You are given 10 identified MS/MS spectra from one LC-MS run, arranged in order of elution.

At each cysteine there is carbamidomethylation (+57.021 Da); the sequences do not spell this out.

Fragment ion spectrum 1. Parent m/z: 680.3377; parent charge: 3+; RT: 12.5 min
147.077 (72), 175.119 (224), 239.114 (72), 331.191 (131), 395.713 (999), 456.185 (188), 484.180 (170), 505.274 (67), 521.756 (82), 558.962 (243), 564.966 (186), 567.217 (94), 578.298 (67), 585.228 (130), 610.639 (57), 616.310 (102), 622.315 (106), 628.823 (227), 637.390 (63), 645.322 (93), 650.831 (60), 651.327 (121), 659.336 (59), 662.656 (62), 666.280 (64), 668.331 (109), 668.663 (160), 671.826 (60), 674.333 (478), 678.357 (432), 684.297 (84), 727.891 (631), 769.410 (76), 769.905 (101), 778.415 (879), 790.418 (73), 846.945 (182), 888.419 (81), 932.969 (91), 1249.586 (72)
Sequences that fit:
1. SSGDHTVVTLHDERAGTTR (very high)
Intensity explained: 83%
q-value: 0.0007
Residues whose order the peaks leave open: G3-D4, H11-D12, A15-T18
Fragment annotation: {"y1+": 175.119, "y5+": 505.274, "y6++": 331.191, "y7+": 790.418, "y7++": 395.713, "y9++": 521.756, "y10++": 578.298, "y11++": 628.823, "y12++": 678.357, "y13++": 727.891, "y14++": 778.415, "y15++": 846.945, "y17++": 932.969, "y17+++": 622.315, "y18+++": 651.327, "b5+": 484.180, "b6+": 585.228, "b7+": 684.297, "b12+": 1249.586, "y8-NH3+": 888.419, "y14-H2O++": 769.410, "y14-NH3++": 769.905, "b6-H2O+": 567.217, "b7-H2O+": 666.280, "a2+": 147.077, "a5+": 456.185, "precursor-H2O+++": 674.333, "int. HT": 239.114}

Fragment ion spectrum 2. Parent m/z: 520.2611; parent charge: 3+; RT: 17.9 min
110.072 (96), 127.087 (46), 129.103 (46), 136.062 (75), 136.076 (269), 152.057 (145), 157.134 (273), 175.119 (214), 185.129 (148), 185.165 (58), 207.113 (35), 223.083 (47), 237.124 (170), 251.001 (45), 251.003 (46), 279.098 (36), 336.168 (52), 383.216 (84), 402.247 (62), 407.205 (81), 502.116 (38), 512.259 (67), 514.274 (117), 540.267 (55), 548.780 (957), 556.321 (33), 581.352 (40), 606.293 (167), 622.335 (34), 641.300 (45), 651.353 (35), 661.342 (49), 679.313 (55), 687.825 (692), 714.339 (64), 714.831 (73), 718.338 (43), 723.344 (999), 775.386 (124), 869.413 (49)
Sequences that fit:
1. IAYDAREVEEHAR (very high)
Intensity explained: 75%
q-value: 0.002
Residues whose order the peaks leave open: A5-R6, E7-V8, H11-A12
Fragment annotation: {"y1+": 175.119, "y3+": 383.216, "y4+": 512.259, "y5+": 641.300, "y7+": 869.413, "y9++": 548.780, "y10++": 606.293, "y11++": 687.825, "y12++": 723.344, "b2+": 185.129, "y9-NH3++": 540.267, "y11-NH3++": 679.313, "y12-H2O++": 714.339, "y12-NH3++": 714.831, "a2+": 157.134, "int. YD": 279.098, "immonium H": 110.072, "immonium Y": 136.076}

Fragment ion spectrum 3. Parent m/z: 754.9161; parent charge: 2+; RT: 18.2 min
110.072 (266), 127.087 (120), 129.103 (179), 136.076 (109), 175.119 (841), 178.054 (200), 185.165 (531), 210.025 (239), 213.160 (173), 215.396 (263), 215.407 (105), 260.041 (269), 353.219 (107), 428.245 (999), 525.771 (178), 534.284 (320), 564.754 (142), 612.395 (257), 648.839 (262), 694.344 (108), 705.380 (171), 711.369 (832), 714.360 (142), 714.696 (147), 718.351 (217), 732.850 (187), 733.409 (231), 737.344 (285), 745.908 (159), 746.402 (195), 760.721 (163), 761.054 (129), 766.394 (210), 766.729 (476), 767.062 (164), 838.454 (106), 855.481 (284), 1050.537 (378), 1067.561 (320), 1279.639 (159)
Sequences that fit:
1. VIGTAPDNEPARLR (high)
Intensity explained: 51%
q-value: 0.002
Residues whose order the peaks leave open: G3-A5, P6-D7, N8-E9, P10-L13
Fragment annotation: {"y1+": 175.119, "y5+": 612.395, "y7+": 855.481, "y7++": 428.245, "y9+": 1067.561, "y9++": 534.284, "y12++": 648.839, "y13++": 705.380, "b2+": 213.160, "y7-NH3+": 838.454, "y9-NH3+": 1050.537, "y9-NH3++": 525.771, "y12-NH3+": 1279.639, "b4-H2O+": 353.219, "a2+": 185.165, "precursor-H2O++": 745.908, "precursor-NH3++": 746.402}

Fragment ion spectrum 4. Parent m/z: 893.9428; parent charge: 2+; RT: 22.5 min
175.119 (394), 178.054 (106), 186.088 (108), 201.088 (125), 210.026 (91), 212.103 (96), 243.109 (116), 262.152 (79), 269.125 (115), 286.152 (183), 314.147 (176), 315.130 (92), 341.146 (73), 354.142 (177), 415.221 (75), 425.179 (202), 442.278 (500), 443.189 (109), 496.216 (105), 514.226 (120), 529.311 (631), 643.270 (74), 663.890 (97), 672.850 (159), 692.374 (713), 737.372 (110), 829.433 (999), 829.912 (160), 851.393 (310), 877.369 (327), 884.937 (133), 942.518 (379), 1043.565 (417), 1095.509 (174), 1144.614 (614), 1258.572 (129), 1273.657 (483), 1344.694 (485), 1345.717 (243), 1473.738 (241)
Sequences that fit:
1. GAGGAEAETTLHYSPAVR (very high)
Intensity explained: 82%
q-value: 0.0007
Residues whose order the peaks leave open: G1-A2, P15-V17
Fragment annotation: {"y1+": 175.119, "y4+": 442.278, "y5+": 529.311, "y6+": 692.374, "y7+": 829.433, "y8+": 942.518, "y9+": 1043.565, "y10+": 1144.614, "y11+": 1273.657, "y12+": 1344.694, "y12++": 672.850, "y13+": 1473.738, "y13++": 737.372, "y16++": 829.912, "b3+": 186.088, "b4+": 243.109, "b5+": 314.147, "b6+": 443.189, "b7+": 514.226, "b8+": 643.270, "b12+": 1095.509, "b13+": 1258.572, "b6-H2O+": 425.179, "b7-H2O+": 496.216, "a5+": 286.152, "precursor-H2O++": 884.937, "int. AE": 201.088, "int. GGAE": 315.130}

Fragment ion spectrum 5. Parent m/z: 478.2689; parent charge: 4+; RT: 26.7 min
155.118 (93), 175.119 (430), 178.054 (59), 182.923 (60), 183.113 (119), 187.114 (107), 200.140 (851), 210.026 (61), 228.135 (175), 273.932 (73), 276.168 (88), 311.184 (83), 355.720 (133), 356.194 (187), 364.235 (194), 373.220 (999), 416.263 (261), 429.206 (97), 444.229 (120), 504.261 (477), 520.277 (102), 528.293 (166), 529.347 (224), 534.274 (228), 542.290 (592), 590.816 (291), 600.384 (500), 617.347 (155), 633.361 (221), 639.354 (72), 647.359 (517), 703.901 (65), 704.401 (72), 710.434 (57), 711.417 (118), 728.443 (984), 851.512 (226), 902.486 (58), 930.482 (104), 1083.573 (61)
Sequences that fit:
1. LLHHDDRPVPLIMPTR (very high)
Intensity explained: 47%
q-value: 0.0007
Residues whose order the peaks leave open: L1-H3, H4-R7, P8-V9
Fragment annotation: {"y1+": 175.119, "y2+": 276.168, "y3+": 373.220, "y3++": 187.114, "y4+": 504.261, "y5+": 617.347, "b3+": 364.235, "b7++": 444.229, "b9+": 1083.573, "b9++": 542.290, "b10++": 590.816, "b11++": 647.359, "b12++": 703.901, "y3-NH3+": 356.194, "y11-NH3++": 639.354, "b12++ iso1": 704.401}
Likely also present: NIQALGAIR (2+, m/z 478.29): b2+ 228.135, y4+ 416.263, y5+ 529.347, y6+ 600.384, y7+ 728.443

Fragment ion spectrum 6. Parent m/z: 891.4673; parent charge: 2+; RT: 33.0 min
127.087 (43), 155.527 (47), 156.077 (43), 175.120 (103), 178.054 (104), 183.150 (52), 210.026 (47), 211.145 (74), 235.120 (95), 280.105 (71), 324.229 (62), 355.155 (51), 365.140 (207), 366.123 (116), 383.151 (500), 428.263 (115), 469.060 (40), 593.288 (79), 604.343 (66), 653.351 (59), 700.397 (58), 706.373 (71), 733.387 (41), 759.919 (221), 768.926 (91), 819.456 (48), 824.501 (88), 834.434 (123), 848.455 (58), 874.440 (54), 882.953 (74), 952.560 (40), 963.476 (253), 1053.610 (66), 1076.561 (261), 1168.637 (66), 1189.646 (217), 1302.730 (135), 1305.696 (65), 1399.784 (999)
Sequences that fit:
1. MNHPLLIETETLQSR (very high)
Intensity explained: 80%
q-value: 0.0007
Residues whose order the peaks leave open: M1-N2, T11-S14
Fragment annotation: {"y1+": 175.120, "y5+": 604.343, "y6+": 733.387, "y7+": 834.434, "y8+": 963.476, "y9+": 1076.561, "y10+": 1189.646, "y11+": 1302.730, "y12+": 1399.784, "y12++": 700.397, "y13++": 768.926, "b3+": 383.151, "b5+": 593.288, "b6+": 706.373, "b7+": 819.456, "y13-H2O++": 759.919, "b3-H2O+": 365.140, "b3-NH3+": 366.123, "a3+": 355.155, "precursor-NH3++": 882.953, "int. PL-CO": 183.150, "int. PL": 211.145, "int. HP": 235.120, "int. PLL": 324.229}

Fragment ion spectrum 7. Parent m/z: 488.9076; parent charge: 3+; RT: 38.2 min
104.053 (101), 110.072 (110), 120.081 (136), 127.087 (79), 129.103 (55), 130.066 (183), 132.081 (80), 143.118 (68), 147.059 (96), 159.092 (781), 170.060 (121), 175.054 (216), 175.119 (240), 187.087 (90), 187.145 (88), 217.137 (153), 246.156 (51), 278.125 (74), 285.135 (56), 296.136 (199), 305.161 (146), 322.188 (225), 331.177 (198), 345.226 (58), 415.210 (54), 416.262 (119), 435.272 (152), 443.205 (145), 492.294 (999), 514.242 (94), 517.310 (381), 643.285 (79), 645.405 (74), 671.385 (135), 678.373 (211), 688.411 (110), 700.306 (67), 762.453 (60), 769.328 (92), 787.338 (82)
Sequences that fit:
1. ASHFAEGSWGIFR (very high)
Intensity explained: 64%
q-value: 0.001
Residues whose order the peaks leave open: A1-H3
Fragment annotation: {"y1+": 175.119, "y2+": 322.188, "y3+": 435.272, "y4+": 492.294, "y5+": 678.373, "b3+": 296.136, "b4+": 443.205, "b5+": 514.242, "b6+": 643.285, "b7+": 700.306, "b8+": 787.338, "y2-NH3+": 305.161, "y5-NH3++": 331.177, "b3-H2O+": 278.125, "b8-H2O+": 769.328, "a4+": 415.210, "int. HF": 285.135, "immonium H": 110.072, "immonium F": 120.081, "immonium W": 159.092}

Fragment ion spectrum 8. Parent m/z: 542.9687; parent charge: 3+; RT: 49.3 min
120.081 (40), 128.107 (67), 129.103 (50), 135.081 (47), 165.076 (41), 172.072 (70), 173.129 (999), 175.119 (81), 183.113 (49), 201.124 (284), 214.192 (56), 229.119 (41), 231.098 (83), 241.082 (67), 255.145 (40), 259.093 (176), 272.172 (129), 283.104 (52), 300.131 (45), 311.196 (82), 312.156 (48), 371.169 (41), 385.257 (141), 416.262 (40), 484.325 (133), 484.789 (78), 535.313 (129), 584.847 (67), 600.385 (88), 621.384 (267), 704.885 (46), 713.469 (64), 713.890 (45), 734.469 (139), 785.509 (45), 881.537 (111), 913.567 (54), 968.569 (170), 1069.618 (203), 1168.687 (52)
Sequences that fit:
1. TVEEVTSFLHVLPR (very high)
Intensity explained: 83%
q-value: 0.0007
Residues whose order the peaks leave open: T1-V2
Fragment annotation: {"y1+": 175.119, "y2+": 272.172, "y3+": 385.257, "y4+": 484.325, "y5+": 621.384, "y5++": 311.196, "y6+": 734.469, "y7+": 881.537, "y8+": 968.569, "y8++": 484.789, "y9+": 1069.618, "y9++": 535.313, "y10+": 1168.687, "y10++": 584.847, "y12++": 713.890, "b2+": 201.124, "y2-NH3+": 255.145, "y12-H2O++": 704.885, "b2-H2O+": 183.113, "b3-H2O+": 312.156, "a2+": 173.129, "int. VE": 229.119, "int. EE-CO": 231.098, "int. EE-H2O": 241.082, "int. EE": 259.093, "immonium F": 120.081}

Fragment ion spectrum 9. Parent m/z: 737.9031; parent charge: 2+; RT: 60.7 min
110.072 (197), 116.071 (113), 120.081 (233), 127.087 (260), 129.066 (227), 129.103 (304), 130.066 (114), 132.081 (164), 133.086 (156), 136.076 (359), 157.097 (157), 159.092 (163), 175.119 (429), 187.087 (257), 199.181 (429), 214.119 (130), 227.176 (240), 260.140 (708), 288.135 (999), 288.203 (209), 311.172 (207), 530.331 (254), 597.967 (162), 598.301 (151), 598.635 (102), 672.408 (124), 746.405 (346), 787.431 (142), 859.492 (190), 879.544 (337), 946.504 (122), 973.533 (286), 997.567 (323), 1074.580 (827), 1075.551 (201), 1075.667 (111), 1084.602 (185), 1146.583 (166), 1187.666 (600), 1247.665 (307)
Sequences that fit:
1. TWITNLTDLELR (very high)
Intensity explained: 47%
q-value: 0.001
Residues whose order the peaks leave open: T1-W2, T7-D8, L9-E10
Fragment annotation: {"y1+": 175.119, "y2+": 288.203, "y4+": 530.331, "y6+": 746.405, "y7+": 859.492, "y8+": 973.533, "y9+": 1074.580, "y10+": 1187.666, "b2+": 288.135, "b5-H2O+": 598.301, "a2+": 260.140, "immonium W": 159.092}

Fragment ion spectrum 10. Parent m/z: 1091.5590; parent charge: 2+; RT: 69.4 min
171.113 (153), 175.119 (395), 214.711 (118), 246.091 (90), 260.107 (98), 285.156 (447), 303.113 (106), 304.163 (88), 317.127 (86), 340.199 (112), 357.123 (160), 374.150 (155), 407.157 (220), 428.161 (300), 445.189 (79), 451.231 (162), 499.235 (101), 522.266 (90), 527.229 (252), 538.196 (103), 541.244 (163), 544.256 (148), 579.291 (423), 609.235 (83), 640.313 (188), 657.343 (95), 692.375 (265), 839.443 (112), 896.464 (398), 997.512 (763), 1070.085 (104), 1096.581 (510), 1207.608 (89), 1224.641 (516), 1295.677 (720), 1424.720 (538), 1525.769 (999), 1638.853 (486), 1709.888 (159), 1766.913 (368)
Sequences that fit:
1. VANMGALTEAQVTGFLGAFER (very high)
Intensity explained: 85%
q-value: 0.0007
Residues whose order the peaks leave open: V1-A2
Fragment annotation: {"y1+": 175.119, "y2+": 304.163, "y3+": 451.231, "y4+": 522.266, "y5+": 579.291, "y6+": 692.375, "y7+": 839.443, "y8+": 896.464, "y9+": 997.512, "y10+": 1096.581, "y11+": 1224.641, "y12+": 1295.677, "y13+": 1424.720, "y14+": 1525.769, "y15+": 1638.853, "y16+": 1709.888, "y17+": 1766.913, "b2+": 171.113, "b3+": 285.156, "b6+": 544.256, "b7+": 657.343, "y11-NH3+": 1207.608, "b6-NH3+": 527.229, "b7-NH3+": 640.313, "int. NM": 246.091, "int. MGA": 260.107, "int. NMG": 303.113, "int. ANM": 317.127, "int. ANMG": 374.150}

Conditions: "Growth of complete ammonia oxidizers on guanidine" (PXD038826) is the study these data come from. Taxon: Candidatus Nitrospira inopinata. Proteins were cut into peptides with trypsin. MS/MS on Q Exactive HF, fragmentation by HCD.